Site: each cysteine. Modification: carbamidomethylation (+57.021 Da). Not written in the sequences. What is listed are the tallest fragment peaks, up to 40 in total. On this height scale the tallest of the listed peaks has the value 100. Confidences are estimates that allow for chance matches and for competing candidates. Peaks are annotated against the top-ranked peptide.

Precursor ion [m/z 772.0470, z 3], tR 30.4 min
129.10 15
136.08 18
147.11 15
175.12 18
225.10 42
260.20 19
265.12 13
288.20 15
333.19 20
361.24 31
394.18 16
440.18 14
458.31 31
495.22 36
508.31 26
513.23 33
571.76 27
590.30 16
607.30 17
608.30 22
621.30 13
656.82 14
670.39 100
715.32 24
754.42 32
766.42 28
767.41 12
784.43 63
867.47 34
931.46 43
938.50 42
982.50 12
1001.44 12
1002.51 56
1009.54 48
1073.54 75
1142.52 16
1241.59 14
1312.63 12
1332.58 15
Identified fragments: {"175.12": "y1", "288.20": "y2", "458.31": "y4", "670.39": "y6", "784.43": "y7", "931.46": "y8", "1002.51": "y9", "1073.54": "y10", "225.10": "b2", "766.42": "b7", "867.47": "b8", "982.50": "b9", "1142.52": "b10", "571.76": "b10++", "1241.59": "b11", "621.30": "b11++", "1312.63": "b12", "656.82": "b12++", "767.41": "y7-NH3", "938.50": "y9-CH4SO", "1009.54": "y10-CH4SO"}
Top candidate: SHSNKLVTDCVAAM[Oxidation]NPDAVLR
Certainty: 0.99
Modifications: oxidation on M14
Molecular formula: C95H160N30O33S2
Calculated monoisotopic mass: 2313.1206 Da
Mass error: -0.6 ppm
From protein: 3'(2'),5'-bisphosphate nucleotidase 1 (BPNT1, O95861)
Species: Homo sapiens
Neutral mass: 2313.119 Da

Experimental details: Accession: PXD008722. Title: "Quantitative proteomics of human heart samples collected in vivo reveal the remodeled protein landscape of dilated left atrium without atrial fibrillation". Species sampled: Homo sapiens. Sample conditions: material: right atrium biopsy; clinical group: mitral valve regurgitation; fraction: 11. Proteins were proteolysed with trypsin. Tandem mass spectra were obtained on Q Exactive by means of HCD fragmentation.